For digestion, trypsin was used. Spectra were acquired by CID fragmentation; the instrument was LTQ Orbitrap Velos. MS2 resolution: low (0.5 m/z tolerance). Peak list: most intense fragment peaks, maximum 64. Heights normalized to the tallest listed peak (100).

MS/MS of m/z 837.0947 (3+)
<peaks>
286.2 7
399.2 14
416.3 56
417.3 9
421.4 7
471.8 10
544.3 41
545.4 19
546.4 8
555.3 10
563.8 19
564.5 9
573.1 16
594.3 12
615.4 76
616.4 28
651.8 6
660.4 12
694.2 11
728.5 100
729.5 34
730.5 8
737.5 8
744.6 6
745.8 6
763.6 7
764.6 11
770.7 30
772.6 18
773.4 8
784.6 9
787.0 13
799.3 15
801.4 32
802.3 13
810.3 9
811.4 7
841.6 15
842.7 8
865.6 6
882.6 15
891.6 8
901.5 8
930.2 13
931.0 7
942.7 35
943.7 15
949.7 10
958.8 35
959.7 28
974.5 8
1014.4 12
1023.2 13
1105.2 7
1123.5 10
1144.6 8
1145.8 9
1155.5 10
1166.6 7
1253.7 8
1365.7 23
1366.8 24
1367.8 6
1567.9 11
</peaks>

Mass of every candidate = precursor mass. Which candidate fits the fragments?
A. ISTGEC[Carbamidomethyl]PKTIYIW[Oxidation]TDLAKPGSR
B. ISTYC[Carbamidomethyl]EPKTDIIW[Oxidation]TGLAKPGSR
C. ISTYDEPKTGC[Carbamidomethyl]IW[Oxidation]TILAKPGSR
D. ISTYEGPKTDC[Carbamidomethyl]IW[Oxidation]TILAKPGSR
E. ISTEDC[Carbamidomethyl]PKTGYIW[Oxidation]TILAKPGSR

Candidate D. In terms of matched b and y ions, the counts are 10 for A, 8 for B, 18 for C, 20 for D and 18 for E.

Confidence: good
Peak annotations: y4-NH3 at 399.2, y4 at 416.3, y4 M+1 at 417.3, y8^2 at 421.4, y9^2 at 471.8, y5 at 544.3, y5 M+1 at 545.4, y10^2 at 573.1, b5 at 594.3, y6 at 615.4, y6 M+1 at 616.4, y7 at 728.5, y7 M+1 at 729.5, y20^3 at 770.7, b13^2 at 784.6, y8 at 841.6, y8 M+1 at 842.7, b15-H2O^2 at 882.6, b15^2 at 891.6, y16^2 at 930.2, y9 at 942.7, y9 M+1 at 943.7, y17-H2O^2 at 949.7, y17^2 at 958.8, b17-H2O^2 at 974.5, y18^2 at 1023.2, y10 at 1144.6, y20^2 at 1155.5, b12 at 1365.7, b13 at 1567.9